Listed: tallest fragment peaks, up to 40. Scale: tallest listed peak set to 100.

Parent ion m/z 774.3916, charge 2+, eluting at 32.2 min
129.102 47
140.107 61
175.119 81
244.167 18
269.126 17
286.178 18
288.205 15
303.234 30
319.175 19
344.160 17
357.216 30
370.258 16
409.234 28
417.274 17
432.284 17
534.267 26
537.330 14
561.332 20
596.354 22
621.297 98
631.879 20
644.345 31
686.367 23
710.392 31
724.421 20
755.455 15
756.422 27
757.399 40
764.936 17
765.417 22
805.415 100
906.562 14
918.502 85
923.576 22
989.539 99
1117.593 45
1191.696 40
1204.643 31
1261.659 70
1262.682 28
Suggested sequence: ASQGSQALK(prop)SSQGSR
Match confidence: strong
Elemental formula: C61H106N22O25
Calculated mass: 1546.7699 Da
Precursor error: -0.8 ppm
Bonds covered: 10 of 14
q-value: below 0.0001
From protein: Uncharacterized protein C1orf198 (C1orf198, Q9H425)
Residues: 158-172
Organism: Homo sapiens
Measured neutral mass: 1546.769 Da
Order not fixed by the main ion series: A1-Q3, S11-Q12, G13-S14
Ion assignments: [(175.119, "y(1)"), (269.126, "b(3)-H2O"), (319.175, "y(3)"), (344.160, "b(4)"), (534.267, "y(5)"), (621.297, "y(6)"), (805.415, "y(7)"), (918.502, "y(8)"), (989.539, "y(9)"), (1117.593, "y(10)"), (1204.643, "y(11)"), (1261.659, "y(12)")]

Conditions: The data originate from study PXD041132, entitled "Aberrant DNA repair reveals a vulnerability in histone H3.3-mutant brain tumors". The sample analysed here came from Homo sapiens. Conditions of this sample: strain: U2OS; material: cells (histone gel bands from total extract). The protein sample was treated with trypsin for digestion. Mass spectrometer: Q Exactive HF. Fragmentation method: HCD.